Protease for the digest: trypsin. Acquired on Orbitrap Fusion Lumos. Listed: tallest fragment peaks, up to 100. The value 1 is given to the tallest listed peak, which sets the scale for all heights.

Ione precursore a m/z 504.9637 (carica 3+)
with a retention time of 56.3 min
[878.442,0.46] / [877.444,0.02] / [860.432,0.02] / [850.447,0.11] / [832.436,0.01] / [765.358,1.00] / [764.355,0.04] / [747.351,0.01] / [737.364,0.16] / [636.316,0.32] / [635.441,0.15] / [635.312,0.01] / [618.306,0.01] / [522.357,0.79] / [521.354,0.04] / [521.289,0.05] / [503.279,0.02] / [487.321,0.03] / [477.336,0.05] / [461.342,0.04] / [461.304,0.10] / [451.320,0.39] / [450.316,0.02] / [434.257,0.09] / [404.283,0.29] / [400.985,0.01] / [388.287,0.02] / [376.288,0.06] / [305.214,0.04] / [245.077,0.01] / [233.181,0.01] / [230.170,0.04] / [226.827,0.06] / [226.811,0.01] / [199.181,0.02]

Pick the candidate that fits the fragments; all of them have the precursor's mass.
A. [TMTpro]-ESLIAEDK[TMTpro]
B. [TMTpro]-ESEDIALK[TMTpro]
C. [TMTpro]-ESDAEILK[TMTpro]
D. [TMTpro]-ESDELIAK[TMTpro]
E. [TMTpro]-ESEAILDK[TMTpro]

Answer: D, [TMTpro]-ESDELIAK[TMTpro]. How many b and y ions match? 3 for A, 6 for B, 4 for C, 8 for D and 3 for E.

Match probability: 99%
Ions assigned: int DE 245.077, tag ion 305.214, b1+ 434.257, y1+ 451.320, b2-H2O+ 503.279, b2+ 521.289, y2+ 522.357, b3-H2O+ 618.306, y3+ 635.441, b3+ 636.316, a4+ 737.364, b4-H2O+ 747.351, b4+ 765.358, a5+ 850.447, b5-H2O+ 860.432, b5+ 878.442